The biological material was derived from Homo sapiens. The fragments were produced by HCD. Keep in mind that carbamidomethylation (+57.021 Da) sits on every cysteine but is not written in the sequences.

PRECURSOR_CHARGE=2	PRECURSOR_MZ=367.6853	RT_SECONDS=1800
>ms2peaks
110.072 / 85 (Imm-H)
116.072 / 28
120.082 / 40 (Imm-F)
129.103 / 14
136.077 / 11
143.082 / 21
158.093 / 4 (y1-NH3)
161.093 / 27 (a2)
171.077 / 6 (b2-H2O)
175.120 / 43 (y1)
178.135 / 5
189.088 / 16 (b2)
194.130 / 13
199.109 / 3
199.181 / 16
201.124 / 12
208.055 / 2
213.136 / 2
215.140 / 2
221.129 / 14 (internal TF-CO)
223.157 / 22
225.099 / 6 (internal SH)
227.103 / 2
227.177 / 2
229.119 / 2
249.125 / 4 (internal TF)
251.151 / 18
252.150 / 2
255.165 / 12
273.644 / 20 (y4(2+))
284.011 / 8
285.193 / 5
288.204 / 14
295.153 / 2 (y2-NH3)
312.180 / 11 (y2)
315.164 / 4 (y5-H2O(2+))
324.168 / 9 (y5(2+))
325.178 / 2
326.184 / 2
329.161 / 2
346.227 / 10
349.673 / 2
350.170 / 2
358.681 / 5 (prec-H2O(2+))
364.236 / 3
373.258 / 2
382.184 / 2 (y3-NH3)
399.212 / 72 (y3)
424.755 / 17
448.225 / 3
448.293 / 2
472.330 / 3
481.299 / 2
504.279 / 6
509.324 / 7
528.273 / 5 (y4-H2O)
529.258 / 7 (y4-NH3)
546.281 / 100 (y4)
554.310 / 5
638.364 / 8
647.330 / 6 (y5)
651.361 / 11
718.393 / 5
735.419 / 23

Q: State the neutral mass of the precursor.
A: With 1.00728 as the proton mass, (m/z − 1.00728) × 2 = 733.356 Da.

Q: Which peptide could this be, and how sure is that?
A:
* STFSHR (99%)

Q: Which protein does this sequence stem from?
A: Mitochondrial intermediate peptidase (MIPEP, Q99797), residues 299 to 304; number of other genes with the same peptide: 1.

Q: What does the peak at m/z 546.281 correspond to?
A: The peak at m/z 546.281 is the ion y4, which here means the last 4 residues (FSHR), charge 1+.

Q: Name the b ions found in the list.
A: b2.